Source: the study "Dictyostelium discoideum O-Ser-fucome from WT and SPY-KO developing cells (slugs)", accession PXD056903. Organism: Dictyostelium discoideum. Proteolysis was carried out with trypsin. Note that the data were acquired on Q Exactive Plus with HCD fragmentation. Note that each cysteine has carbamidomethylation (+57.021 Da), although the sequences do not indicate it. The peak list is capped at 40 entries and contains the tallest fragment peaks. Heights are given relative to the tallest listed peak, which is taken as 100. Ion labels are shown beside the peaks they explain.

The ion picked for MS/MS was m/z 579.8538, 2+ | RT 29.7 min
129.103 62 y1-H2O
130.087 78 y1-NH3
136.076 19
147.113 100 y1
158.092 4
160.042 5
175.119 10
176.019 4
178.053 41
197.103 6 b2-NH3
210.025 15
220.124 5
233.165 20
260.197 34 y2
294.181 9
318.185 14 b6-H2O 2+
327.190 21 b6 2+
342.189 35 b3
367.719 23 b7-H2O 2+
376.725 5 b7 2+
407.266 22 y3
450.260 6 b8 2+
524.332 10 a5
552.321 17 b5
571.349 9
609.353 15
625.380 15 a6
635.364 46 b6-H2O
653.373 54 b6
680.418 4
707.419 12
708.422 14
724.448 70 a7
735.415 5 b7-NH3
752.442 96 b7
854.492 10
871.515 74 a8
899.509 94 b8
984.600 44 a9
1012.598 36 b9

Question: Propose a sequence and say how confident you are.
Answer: RGQPLTVFIK (0.99)

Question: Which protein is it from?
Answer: RCR-type E3 ubiquitin transferase (DDB_G0284853, Q54P29), residues 1652 to 1661.

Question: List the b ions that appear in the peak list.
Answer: b3, b5, b6, b7, b8 and b9.